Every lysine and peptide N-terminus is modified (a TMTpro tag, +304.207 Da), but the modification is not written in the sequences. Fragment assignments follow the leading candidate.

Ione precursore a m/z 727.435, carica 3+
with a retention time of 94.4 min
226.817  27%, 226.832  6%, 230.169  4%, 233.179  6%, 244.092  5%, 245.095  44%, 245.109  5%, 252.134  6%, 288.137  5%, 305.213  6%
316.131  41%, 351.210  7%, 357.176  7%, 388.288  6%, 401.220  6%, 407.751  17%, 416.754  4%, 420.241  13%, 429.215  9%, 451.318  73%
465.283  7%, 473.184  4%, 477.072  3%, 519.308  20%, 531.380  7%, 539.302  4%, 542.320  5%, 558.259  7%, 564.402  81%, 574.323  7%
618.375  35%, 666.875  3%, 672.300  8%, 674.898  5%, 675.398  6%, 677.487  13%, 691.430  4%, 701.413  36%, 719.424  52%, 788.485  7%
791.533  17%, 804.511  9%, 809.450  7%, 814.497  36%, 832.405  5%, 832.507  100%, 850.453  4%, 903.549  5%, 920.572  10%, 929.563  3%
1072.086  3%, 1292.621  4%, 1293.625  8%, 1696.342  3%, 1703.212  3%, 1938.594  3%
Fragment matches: 244.09 -> int EN, 245.10 -> int PM(+15.99), 305.21 -> cleaved tag, 316.13 -> int PM(+15.99)A, 357.18 -> int LEN, 420.24 -> b1, 429.22 -> int LPM(+15.99)A, 451.32 -> y1, 519.31 -> b2, 558.26 -> int PM(+15.99)ALE, 564.40 -> y2, 618.38 -> b3, 672.30 -> int PM(+15.99)ALEN, 674.90 -> y9(2+), 675.40 -> y9(2+) M+1, 677.49 -> y3, 691.43 -> a4, 701.41 -> b4-18, 719.42 -> b4, 791.53 -> y4, 804.51 -> a5, 814.50 -> b5-18, 832.51 -> b5, 903.55 -> y5-17, 920.57 -> y5, 929.56 -> b6
Assignment: DVVTLPM(+15.99)ALENLLK
Confidence: confident
Chemical formula: C86[13C]14H172N18[15N]4O28S; Theoretical neutral mass: 2179.2783 Da; Cleavages seen: 11 of 13; Protein match: Cell wall surface anchor family protein (Bd2582, Q6MK32); Species: Bdellovibrio bacteriovorus

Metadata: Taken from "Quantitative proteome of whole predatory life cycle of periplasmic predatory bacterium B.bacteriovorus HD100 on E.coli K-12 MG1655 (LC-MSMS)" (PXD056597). Derived from Bdellovibrio bacteriovorus HD100. Sample conditions: strain: HD100 and K-12 MG1655; material: cell pellet; genotype: wild type; medium: Ca/HEPES buffer. Protease for the digest: trypsin. Instrument used: Orbitrap Fusion Lumos.